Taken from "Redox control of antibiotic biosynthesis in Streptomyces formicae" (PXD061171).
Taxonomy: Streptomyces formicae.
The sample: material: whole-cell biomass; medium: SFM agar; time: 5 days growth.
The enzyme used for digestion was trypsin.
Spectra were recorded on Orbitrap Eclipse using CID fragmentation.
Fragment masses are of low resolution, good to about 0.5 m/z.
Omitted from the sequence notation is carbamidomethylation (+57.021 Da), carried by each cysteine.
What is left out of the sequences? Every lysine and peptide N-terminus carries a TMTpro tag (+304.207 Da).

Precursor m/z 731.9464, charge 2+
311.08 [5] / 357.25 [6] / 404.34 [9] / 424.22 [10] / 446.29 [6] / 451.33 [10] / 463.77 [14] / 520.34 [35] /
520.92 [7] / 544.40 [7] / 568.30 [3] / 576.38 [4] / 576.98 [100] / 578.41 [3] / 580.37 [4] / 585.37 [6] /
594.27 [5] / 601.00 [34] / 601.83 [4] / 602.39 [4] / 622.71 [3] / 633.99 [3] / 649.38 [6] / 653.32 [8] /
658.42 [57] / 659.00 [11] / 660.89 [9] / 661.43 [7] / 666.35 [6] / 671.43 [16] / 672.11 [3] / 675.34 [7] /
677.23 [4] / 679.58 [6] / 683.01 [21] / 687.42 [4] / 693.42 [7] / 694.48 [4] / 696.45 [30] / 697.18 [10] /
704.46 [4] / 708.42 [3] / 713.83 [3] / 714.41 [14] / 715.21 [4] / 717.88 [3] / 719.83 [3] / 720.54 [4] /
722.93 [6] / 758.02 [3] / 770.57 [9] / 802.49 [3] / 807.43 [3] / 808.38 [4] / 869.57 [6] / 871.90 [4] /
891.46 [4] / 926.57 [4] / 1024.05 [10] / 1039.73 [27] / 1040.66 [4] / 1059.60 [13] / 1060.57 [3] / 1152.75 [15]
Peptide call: VPLGVVGIIYE
ID confidence: 0.99
Modified residues: only the fixed ones
Molecular formula: C64[13C]7H116N12[15N]2O18
Theoretical neutral mass: 1461.8768 Da
Error: +1.0 ppm
Protein: Gamma-glutamyl phosphate reductase (proA, A0A291Q8B3)
Protein's organism: Streptomyces formicae
Observed mass: 1461.878 Da
Cleavage: one end was not made by the enzyme
Residues whose order the peaks leave open: P2-G4, Y10-E11
Marked peaks: {"311.08": "y2", "404.34": "b1", "424.22": "y3", "520.34": "y4-17", "576.38": "y5-18", "594.27": "y5", "653.32": "b4-18", "671.43": "b4", "675.34": "y6-18", "693.42": "y6", "694.48": "y6 13C", "722.93": "precursor-18(2+)", "770.57": "b5", "869.57": "b6", "926.57": "b7", "1039.73": "b8", "1040.66": "b8 13C", "1059.60": "y10", "1060.57": "y10 13C", "1152.75": "b9"}